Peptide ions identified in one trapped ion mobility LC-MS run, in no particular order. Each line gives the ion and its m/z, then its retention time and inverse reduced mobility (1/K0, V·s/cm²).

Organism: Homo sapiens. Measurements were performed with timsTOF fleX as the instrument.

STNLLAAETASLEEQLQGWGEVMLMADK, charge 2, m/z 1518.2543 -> 1/K0 1.444, RT 81.0 min
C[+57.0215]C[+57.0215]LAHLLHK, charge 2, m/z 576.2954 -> 1/K0 0.898, RT 13.8 min
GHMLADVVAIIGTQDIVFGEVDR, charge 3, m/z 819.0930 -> 1/K0 0.927, RT 79.4 min
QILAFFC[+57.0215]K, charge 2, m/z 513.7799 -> 1/K0 0.827, RT 50.0 min
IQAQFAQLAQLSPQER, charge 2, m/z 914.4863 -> 1/K0 1.088, RT 44.6 min
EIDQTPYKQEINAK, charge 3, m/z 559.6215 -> 1/K0 0.808, RT 9.6 min
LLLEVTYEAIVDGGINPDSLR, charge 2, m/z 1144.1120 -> 1/K0 1.233, RT 79.5 min
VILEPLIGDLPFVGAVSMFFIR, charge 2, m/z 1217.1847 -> 1/K0 1.290, RT 81.8 min
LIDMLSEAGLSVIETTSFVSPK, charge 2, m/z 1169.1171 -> 1/K0 1.281, RT 79.8 min
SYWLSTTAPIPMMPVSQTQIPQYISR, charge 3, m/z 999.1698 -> 1/K0 1.019, RT 77.3 min
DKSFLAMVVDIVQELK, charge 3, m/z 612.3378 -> 1/K0 0.893, RT 81.2 min
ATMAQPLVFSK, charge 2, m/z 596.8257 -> 1/K0 0.903, RT 30.7 min
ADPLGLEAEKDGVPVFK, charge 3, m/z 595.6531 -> 1/K0 0.865, RT 42.7 min
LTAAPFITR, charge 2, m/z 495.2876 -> 1/K0 0.806, RT 29.8 min
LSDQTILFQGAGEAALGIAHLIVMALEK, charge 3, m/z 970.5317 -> 1/K0 1.175, RT 82.2 min
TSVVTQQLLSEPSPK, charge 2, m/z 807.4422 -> 1/K0 1.024, RT 29.0 min
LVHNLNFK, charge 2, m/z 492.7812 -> 1/K0 0.834, RT 11.4 min
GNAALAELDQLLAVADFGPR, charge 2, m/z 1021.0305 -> 1/K0 1.175, RT 80.3 min
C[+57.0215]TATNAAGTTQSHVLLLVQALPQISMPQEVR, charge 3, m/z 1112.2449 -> 1/K0 1.068, RT 73.3 min
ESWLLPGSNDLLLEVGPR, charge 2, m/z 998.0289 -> 1/K0 1.165, RT 77.6 min
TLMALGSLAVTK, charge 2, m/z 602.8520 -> 1/K0 0.951, RT 45.9 min
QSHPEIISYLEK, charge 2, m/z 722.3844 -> 1/K0 0.988, RT 33.2 min
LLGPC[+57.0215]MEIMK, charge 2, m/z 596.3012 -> 1/K0 0.904, RT 40.3 min
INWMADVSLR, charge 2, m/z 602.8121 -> 1/K0 0.894, RT 52.3 min
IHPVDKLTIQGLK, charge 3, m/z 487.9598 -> 1/K0 0.793, RT 24.3 min
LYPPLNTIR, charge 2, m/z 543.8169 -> 1/K0 0.866, RT 33.8 min
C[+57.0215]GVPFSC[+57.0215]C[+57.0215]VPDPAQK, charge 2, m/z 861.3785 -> 1/K0 1.047, RT 32.3 min
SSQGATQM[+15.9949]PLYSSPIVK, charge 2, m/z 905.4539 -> 1/K0 1.069, RT 25.0 min
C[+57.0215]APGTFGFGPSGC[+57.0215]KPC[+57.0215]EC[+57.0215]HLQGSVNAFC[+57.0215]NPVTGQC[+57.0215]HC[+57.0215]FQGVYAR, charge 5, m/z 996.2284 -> 1/K0 1.037, RT 44.0 min